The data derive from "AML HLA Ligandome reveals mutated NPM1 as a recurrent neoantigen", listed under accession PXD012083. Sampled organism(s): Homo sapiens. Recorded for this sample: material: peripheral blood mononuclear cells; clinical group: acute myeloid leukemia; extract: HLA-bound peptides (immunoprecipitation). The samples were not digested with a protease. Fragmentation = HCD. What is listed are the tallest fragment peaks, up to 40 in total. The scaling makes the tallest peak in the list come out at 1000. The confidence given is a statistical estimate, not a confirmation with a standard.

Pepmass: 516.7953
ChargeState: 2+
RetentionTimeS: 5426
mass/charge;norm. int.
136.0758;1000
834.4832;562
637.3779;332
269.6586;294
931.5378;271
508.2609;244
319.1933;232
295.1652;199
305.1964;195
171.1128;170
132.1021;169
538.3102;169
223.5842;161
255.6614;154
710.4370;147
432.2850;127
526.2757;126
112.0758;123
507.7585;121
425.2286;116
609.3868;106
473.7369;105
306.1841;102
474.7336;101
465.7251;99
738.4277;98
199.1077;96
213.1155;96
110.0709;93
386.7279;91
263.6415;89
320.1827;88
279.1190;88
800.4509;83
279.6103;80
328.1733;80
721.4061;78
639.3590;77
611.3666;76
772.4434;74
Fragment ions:
136.0758 → immonium Y
834.4832 → y7+
637.3779 → internal PGNRIV
931.5378 → y8+
508.2609 → b5-H2O+
295.1652 → y2+
171.1128 → a2+
132.1021 → y1+
538.3102 → internal PGNRI
710.4370 → a7+
526.2757 → b5+
425.2286 → internal PGNR
738.4277 → b7+
199.1077 → b2+
263.6415 → b5++
320.1827 → b6++
328.1733 → internal GNR
721.4061 → b7-NH3+
639.3590 → b6+
611.3666 → a6+
Sequence: TPGNRIVYL (very strong, 99%)
Modifications: none | Molecular formula: C47H77N13O13 | Calculated mass: 1031.5764 Da | Error: -0.3 ppm | Matched intensity: 62% | From protein: Large ribosomal subunit protein eL34 (RPL34, P49207) | Location: 25-33 | Residues the ladder does not order: G3-R5